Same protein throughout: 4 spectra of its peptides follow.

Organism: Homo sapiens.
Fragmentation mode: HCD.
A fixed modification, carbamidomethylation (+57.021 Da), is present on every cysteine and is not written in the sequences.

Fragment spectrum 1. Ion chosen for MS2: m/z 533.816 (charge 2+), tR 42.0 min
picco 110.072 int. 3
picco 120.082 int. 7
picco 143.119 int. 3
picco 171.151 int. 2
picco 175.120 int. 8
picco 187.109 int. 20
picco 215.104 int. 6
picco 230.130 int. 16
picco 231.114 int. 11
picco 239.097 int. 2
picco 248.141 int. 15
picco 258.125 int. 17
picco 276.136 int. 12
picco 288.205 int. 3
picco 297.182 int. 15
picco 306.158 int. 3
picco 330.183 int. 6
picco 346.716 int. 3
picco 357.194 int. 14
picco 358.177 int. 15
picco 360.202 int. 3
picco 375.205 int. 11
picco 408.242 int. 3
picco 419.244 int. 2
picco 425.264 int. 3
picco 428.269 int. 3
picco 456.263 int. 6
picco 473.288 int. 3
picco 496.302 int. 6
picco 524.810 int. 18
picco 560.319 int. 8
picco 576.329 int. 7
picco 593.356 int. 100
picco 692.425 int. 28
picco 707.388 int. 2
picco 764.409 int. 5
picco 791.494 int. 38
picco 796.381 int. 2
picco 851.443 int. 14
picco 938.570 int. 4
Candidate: QFVVPAHLR
ID confidence: 0.99
Matched peaks: y(1) (175.120) | y(2) (288.205) | y(3) (425.264) | y(4) (496.302) | y(5) (593.356) | y(5)^2 (297.182) | y(6) (692.425) | y(6)^2 (346.716) | y(7) (791.494) | y(8) (938.570) | b(2) (276.136) | b(3) (375.205) | y(3)-17 (408.242) | y(5)-17 (576.329) | b(2)-18 (258.125) | b(3)-18 (357.194) | b(3)-17 (358.177) | b(4)-18 (456.263) | a(2) (248.141) | parent-18^2 (524.810) | internal PAH (306.158) | internal PAHL (419.244) | imm. H (110.072) | imm. F (120.082)

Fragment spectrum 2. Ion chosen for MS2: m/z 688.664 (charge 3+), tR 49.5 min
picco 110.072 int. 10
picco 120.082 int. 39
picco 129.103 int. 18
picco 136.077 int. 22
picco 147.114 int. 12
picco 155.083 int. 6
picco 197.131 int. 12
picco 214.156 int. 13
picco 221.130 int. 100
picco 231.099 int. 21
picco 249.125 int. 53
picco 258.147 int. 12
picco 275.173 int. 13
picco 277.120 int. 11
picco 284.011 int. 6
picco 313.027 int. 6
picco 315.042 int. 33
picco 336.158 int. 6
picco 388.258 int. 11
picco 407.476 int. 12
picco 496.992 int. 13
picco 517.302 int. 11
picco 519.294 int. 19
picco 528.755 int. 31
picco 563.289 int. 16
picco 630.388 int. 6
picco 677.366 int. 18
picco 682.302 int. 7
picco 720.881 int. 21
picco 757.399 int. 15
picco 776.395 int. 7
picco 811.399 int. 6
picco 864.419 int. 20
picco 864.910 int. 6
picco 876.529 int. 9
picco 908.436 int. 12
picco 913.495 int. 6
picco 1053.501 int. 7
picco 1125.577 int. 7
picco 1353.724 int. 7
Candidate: TFSCQSPENHFVIEIQK
ID confidence: 0.90
Matched peaks: y(1) (147.114) | y(2) (275.173) | y(3) (388.258) | y(4) (517.302) | y(5) (630.388) | y(7) (876.529) | y(11) (1353.724) | y(11)^2 (677.366) | y(12)^2 (720.881) | b(2) (249.125) | b(3) (336.158) | y(1)-18 (129.103) | y(2)-17 (258.147) | y(13)-17^2 (776.395) | a(2) (221.130) | imm. H (110.072) | imm. F (120.082)

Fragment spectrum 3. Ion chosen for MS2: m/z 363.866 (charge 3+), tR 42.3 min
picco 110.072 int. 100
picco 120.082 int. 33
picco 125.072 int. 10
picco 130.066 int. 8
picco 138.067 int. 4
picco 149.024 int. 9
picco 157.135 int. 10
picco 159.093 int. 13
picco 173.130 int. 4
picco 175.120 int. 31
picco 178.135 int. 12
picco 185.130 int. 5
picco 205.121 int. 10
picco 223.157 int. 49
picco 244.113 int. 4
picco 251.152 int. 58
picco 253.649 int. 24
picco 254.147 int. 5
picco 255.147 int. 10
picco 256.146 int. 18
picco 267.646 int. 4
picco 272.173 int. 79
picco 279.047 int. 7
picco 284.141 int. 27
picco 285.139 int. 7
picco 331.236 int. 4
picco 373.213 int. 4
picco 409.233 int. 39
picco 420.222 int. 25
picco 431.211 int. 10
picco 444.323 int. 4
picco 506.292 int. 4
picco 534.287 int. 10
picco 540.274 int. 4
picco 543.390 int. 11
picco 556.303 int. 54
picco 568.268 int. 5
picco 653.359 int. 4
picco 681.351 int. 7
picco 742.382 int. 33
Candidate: HLPWFHPR
ID confidence: 0.99
Matched peaks: y(1) (175.120) | y(2) (272.173) | y(3) (409.233) | y(3)^2 (205.121) | y(4) (556.303) | y(5) (742.382) | y(6)^2 (420.222) | b(2) (251.152) | b(4) (534.287) | b(4)^2 (267.646) | b(5) (681.351) | y(2)-17 (255.147) | a(2) (223.157) | a(4) (506.292) | a(5) (653.359) | internal PW-28 (256.146) | internal PW (284.141) | internal FH (285.139) | internal PWF (431.211) | internal PWFH (568.268) | imm. H (110.072) | imm. F (120.082) | imm. W (159.093)

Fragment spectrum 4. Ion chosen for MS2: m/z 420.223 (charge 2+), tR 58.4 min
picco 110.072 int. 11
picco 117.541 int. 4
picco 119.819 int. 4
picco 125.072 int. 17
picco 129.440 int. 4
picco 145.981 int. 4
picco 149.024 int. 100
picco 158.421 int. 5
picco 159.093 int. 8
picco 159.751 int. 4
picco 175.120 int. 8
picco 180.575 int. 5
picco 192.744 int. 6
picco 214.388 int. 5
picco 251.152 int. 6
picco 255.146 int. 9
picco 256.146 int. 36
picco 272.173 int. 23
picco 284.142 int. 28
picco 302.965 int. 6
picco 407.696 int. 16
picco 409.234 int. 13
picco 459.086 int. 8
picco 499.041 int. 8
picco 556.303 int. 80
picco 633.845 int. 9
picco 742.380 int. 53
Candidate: PWFHPR
ID confidence: 0.99
Matched peaks: y(1) (175.120) | y(2) (272.173) | y(3) (409.234) | y(4) (556.303) | y(5) (742.380) | b(2) (284.142) | y(2)-17 (255.146) | a(2) (256.146) | imm. H (110.072) | imm. W (159.093)

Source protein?
CUB domain-containing protein 1 (CDCP1, Q9H5V8).

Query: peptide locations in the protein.
TFSCQSPENHFVIEIQK (79-95), HLPWFHPR (197-204), PWFHPR (199-204), QFVVPAHLR (253-261).

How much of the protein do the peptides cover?
34 of 836 amino acid residues (4%).